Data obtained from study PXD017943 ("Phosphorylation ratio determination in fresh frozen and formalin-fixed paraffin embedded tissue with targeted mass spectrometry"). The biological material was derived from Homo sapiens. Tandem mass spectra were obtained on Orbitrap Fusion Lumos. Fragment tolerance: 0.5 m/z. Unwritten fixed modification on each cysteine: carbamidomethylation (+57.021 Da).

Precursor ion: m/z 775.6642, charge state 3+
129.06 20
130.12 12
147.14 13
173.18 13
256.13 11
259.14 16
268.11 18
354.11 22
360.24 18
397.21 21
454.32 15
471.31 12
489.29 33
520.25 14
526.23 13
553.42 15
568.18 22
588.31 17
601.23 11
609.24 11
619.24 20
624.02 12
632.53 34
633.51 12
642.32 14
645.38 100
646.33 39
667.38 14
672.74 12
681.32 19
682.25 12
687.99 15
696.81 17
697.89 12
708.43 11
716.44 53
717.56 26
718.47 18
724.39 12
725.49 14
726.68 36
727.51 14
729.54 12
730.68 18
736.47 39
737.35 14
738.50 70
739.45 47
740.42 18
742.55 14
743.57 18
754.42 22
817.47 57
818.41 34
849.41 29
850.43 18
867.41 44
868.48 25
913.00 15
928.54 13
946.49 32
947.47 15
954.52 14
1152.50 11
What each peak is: y1 147.14, y3 360.24, y4 489.29, y5 588.31, y6 645.38, y7 716.44, y8 817.47, y9 946.49, b3 354.11, b6 667.38, b8 867.41, b9 954.52, y4-H2O 471.31, y9-H2O 928.54, b8-H2O 849.41, b11-H3PO4 1152.50, y6 iso1 646.33, y7 iso1 717.56, y8 iso1 818.41, b8-H2O iso1 850.43, b8 iso1 868.48, y9 iso1 947.47
Shortlist:
* SEHPESSLSS(+79.97)EEETAGVENVK (prob. 0.75)
* SEHPESSLS(+79.97)SEEETAGVENVK (prob. 0.25)
Same sequence; the site is what is uncertain.
From protein: Receptor-type tyrosine-protein phosphatase N2 (PTPRN2, Q92932) | Residues: 428-448 | Measured neutral mass: 2323.971 Da